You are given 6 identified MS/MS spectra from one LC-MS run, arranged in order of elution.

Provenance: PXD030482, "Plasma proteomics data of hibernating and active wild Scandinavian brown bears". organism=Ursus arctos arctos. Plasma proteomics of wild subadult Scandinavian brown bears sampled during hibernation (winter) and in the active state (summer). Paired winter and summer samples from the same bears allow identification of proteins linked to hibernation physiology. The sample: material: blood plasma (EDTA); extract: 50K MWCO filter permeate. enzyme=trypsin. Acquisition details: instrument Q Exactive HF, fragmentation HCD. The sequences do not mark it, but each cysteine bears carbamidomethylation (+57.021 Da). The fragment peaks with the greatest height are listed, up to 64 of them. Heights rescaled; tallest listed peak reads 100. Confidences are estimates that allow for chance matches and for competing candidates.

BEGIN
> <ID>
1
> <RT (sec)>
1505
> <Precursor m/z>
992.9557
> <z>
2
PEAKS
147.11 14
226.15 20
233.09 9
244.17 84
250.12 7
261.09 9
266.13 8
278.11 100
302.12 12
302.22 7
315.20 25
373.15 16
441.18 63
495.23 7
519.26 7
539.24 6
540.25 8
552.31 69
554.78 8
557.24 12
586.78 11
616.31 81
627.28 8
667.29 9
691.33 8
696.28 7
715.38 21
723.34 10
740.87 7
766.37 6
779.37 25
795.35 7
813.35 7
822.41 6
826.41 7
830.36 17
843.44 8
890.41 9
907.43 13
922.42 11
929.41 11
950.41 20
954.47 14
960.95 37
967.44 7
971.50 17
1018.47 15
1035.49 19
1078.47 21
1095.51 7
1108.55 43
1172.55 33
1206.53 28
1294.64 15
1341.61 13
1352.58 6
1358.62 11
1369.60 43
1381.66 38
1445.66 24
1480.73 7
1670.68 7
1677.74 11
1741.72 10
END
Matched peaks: 147.11 -> y1 | 244.17 -> y2 | 315.20 -> y3 | 519.26 -> y5 | 616.31 -> y6 | 779.37 -> y7 | 907.43 -> y8 | 1035.49 -> y9 | 1172.55 -> y10 | 586.78 -> y10(2+) | 1358.62 -> y11 | 1445.66 -> y12 | 723.34 -> y12(2+) | 278.11 -> b2 | 441.18 -> b3 | 540.25 -> b4 | 627.28 -> b5 | 813.35 -> b6 | 950.41 -> b7 | 1078.47 -> b8 | 1206.53 -> b9 | 1369.60 -> b10 | 226.15 -> y2-H2O | 552.31 -> y6-CH4SO | 715.38 -> y7-CH4SO | 843.44 -> y8-CH4SO | 890.41 -> y8-NH3 | 971.50 -> y9-CH4SO | 1018.47 -> y9-NH3 | 1108.55 -> y10-CH4SO | 554.78 -> y10-CH4SO(2+) | 1294.64 -> y11-CH4SO | 1341.61 -> y11-NH3 | 1381.66 -> y12-CH4SO | 691.33 -> y12-CH4SO(2+) | 1480.73 -> y13-CH4SO | 261.09 -> b2-NH3 | 795.35 -> b6-H2O | 1352.58 -> b10-NH3 | 1677.74 -> b14-CH4SO | 250.12 -> a2 | 922.42 -> a7 | 960.95 -> parent-CH4SO(2+) | 266.13 -> int. HQ | 302.12 -> int. PGM[Oxidation] | 373.15 -> int. PGM[Oxidation]A | 539.24 -> int. SWHQ | 557.24 -> int. HQQY
ID: YNYVSWHQQYPGM[Oxidation]APK, 98%

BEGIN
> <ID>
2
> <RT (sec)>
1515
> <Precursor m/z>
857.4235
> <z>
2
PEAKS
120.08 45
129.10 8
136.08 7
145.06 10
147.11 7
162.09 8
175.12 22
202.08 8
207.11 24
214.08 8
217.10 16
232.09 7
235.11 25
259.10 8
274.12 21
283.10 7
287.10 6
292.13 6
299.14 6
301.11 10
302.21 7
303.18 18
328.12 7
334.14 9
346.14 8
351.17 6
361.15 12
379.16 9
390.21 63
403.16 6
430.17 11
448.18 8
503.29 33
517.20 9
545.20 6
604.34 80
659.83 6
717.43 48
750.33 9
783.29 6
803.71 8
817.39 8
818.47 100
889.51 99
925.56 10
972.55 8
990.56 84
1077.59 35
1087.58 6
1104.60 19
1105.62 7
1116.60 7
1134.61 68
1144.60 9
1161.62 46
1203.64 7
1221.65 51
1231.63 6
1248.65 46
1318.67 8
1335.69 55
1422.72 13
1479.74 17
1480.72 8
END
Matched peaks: 175.12 -> y1 | 303.18 -> y3 | 390.21 -> y4 | 503.29 -> y5 | 604.34 -> y6 | 717.43 -> y7 | 818.47 -> y8 | 889.51 -> y9 | 990.56 -> y10 | 1104.60 -> y11 | 1161.62 -> y12 | 1248.65 -> y13 | 1335.69 -> y14 | 1422.72 -> y15 | 1479.74 -> y16 | 235.11 -> b2 | 292.13 -> b3 | 379.16 -> b4 | 972.55 -> y10-H2O | 1087.58 -> y11-NH3 | 1144.60 -> y12-NH3 | 1231.63 -> y13-NH3 | 1318.67 -> y14-NH3 | 659.83 -> y14-NH3(2+) | 217.10 -> b2-H2O | 274.12 -> b3-H2O | 361.15 -> b4-H2O | 448.18 -> b5-H2O | 207.11 -> a2 | 351.17 -> a4 | 145.06 -> int. SG | 214.08 -> int. SGS-H2O | 232.09 -> int. SGS | 259.10 -> int. SGN | 346.14 -> int. SSGN | 120.08 -> imm(F)
ID: FSGSSSGNTATLTISGAR, 99%

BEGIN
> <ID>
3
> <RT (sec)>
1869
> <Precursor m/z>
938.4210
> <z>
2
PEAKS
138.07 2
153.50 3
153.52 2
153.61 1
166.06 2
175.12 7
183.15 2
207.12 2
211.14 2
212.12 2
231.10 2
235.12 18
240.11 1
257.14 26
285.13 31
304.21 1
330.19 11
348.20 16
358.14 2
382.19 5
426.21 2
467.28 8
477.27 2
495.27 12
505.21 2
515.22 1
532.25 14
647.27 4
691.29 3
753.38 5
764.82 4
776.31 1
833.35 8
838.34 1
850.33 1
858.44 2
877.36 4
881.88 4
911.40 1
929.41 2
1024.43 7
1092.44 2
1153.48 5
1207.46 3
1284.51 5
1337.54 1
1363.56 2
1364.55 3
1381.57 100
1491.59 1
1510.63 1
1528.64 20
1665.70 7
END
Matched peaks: 175.12 -> y1 | 532.25 -> y4 | 647.27 -> y5 | 776.31 -> y6 | 877.36 -> y7 | 1024.43 -> y8 | 1153.48 -> y9 | 1284.51 -> y10 | 1381.57 -> y11 | 691.29 -> y11(2+) | 1528.64 -> y12 | 764.82 -> y12(2+) | 1665.70 -> y13 | 833.35 -> y13(2+) | 881.88 -> y14(2+) | 211.14 -> b2 | 348.20 -> b3 | 495.27 -> b4 | 515.22 -> y4-NH3 | 1363.56 -> y11-H2O | 1364.55 -> y11-NH3 | 1510.63 -> y12-H2O | 330.19 -> b3-H2O | 477.27 -> b4-H2O | 183.15 -> a2 | 467.28 -> a4 | 929.41 -> parent-H2O(2+) | 207.12 -> int. PH-CO | 231.10 -> int. TE | 235.12 -> int. PH | 257.14 -> int. HF-CO | 285.13 -> int. HF | 358.14 -> int. PME | 382.19 -> int. PHF | 505.21 -> int. FPME
ID: LPHFPMEFTEDNQDR, 99%

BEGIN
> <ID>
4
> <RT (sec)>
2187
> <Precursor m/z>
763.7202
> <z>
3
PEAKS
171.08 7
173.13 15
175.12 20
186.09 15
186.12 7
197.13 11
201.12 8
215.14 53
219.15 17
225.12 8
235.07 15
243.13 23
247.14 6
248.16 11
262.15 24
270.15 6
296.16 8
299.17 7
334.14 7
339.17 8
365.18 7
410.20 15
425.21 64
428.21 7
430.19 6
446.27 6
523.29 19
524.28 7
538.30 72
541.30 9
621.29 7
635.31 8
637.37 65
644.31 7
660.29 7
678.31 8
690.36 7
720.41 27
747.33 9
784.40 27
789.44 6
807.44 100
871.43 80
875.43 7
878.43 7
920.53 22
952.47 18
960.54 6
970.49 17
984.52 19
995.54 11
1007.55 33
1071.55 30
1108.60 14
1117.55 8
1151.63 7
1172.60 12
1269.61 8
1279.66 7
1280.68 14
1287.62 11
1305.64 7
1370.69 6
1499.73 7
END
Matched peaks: 175.12 -> y1 | 262.15 -> y2 | 425.21 -> y3 | 538.30 -> y4 | 637.37 -> y5 | 784.40 -> y6 | 871.43 -> y7 | 984.52 -> y8 | 1071.55 -> y9 | 1172.60 -> y10 | 243.13 -> b2 | 428.21 -> b4 | 541.30 -> b5 | 970.49 -> b9 | 1117.55 -> b10 | 1305.64 -> b12 | 720.41 -> y6-CH4SO | 807.44 -> y7-CH4SO | 920.53 -> y8-CH4SO | 1007.55 -> y9-CH4SO | 1108.60 -> y10-CH4SO | 1370.69 -> y12-CH4SO | 1499.73 -> y13-CH4SO | 225.12 -> b2-H2O | 296.16 -> b3-H2O | 410.20 -> b4-H2O | 523.29 -> b5-H2O | 952.47 -> b9-H2O | 1287.62 -> b12-H2O | 644.31 -> b12-H2O(2+) | 215.14 -> a2 | 173.13 -> int. SL-CO | 186.09 -> int. AN | 186.12 -> int. GK | 201.12 -> int. SL | 235.07 -> int. SM[Oxidation] | 299.17 -> int. LAN | 334.14 -> int. SM[Oxidation]V | 430.19 -> int. GKED
ID: ELANLGKEDFTSLSM[Oxidation]VLYSR, 99%

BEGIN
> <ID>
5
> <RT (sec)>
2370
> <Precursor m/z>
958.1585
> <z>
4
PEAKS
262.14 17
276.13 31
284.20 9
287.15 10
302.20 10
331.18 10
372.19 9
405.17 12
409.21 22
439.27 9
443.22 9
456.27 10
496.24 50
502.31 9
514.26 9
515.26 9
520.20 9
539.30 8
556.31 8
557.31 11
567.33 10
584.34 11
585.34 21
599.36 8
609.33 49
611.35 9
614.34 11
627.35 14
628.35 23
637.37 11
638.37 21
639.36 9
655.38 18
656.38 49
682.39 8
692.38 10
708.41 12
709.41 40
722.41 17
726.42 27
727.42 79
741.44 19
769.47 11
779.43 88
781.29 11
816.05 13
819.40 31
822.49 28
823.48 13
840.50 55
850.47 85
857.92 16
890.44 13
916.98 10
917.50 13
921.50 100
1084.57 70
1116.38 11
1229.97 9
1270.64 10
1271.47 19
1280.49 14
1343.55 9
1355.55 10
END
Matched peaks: 262.14 -> y2 | 409.21 -> y3 | 496.24 -> y4 | 609.33 -> y5 | 722.41 -> y6 | 779.43 -> y7 | 850.47 -> y8 | 921.50 -> y9 | 1084.57 -> y10 | 1270.64 -> y11 | 276.13 -> b2 | 405.17 -> b3 | 520.20 -> b4 | 781.29 -> b6 | 1116.38 -> b9 | 1229.97 -> b22(2+) | 1280.49 -> b23(2+) | 1271.47 -> b23-H2O(2+) | 284.20 -> int. GIL
ID: FQEDTCYGDAGSAFAVHDQDEDTWYAAGILSFDK, 90%

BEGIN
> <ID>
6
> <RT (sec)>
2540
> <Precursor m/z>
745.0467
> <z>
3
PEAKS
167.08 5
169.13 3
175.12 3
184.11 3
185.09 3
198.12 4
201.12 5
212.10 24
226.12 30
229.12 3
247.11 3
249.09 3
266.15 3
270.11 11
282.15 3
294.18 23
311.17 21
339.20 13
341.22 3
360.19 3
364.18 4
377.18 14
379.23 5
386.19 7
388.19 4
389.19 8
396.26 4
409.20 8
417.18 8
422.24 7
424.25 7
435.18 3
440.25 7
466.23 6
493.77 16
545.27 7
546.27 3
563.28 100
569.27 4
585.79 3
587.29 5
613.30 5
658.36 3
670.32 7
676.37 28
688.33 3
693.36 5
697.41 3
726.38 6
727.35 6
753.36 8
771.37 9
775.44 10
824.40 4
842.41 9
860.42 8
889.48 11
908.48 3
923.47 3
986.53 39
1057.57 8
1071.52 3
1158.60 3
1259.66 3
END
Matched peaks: 294.18 -> y2 | 466.23 -> y4 | 563.28 -> y5 | 282.15 -> y5(2+) | 676.37 -> y6 | 775.44 -> y7 | 889.48 -> y8 | 986.53 -> y9 | 493.77 -> y9(2+) | 1057.57 -> y10 | 1259.66 -> y12 | 923.47 -> y17(2+) | 388.19 -> b3 | 613.30 -> b5 | 726.38 -> b6 | 545.27 -> y5-H2O | 658.36 -> y6-H2O | 247.11 -> a2 | 360.19 -> a3 | 184.11 -> int. PN-CO | 198.12 -> int. PQ-CO | 212.10 -> int. PN | 226.12 -> int. PQ | 249.09 -> int. TM[Oxidation] | 270.11 -> int. PGD | 311.17 -> int. PNV | 339.20 -> int. LPQ | 417.18 -> int. PGDF | 424.25 -> int. PNVL | 440.25 -> int. PQLT | 587.29 -> int. PQLTM[Oxidation] | 688.33 -> int. PQLTM[Oxidation]T
ID: [Gln->pyro-Glu]-QYLPQLTM[Oxidation]TTAPNVLPGDFK, 99%